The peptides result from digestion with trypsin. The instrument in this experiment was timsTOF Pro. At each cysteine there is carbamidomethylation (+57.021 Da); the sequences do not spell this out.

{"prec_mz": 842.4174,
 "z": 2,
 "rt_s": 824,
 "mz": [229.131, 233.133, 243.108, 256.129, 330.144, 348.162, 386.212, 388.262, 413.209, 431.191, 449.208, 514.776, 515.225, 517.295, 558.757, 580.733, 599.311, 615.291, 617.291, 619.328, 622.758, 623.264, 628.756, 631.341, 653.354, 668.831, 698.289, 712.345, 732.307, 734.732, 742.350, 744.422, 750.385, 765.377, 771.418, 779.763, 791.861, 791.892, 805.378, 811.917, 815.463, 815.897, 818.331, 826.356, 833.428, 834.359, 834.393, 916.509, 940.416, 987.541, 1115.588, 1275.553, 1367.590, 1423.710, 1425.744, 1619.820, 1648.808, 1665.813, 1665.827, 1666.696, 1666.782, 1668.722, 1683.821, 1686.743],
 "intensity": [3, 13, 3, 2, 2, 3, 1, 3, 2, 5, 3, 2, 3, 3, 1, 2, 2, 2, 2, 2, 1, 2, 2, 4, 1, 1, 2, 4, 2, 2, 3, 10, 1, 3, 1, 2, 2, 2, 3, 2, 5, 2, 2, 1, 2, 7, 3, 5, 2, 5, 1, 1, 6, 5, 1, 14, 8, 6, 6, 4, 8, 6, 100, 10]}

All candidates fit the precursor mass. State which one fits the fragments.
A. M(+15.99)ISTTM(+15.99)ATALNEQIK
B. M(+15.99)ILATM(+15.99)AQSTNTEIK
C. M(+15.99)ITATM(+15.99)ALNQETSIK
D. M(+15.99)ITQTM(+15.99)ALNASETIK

Option A, M(+15.99)ISTTM(+15.99)ATALNEQIK. b and y ions matched: 13 for A, 2 for B, 2 for C and 2 for D.

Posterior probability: 99%
Peak annotations: 233.133 a(2); 330.144 b(3)-H2O; 348.162 b(3); 388.262 y(3); 431.191 b(4)-H2O; 449.208 b(4); 517.295 y(4); 631.341 y(5); 668.831 y(12)(2+); 712.345 y(13)(2+); 744.422 y(6); 805.378 b(8)-CH4SO; 815.463 y(7); 833.428 prec-H2O(2+); 916.509 y(8); 940.416 b(9); 987.541 y(9); 1423.710 y(13); 1683.821 prec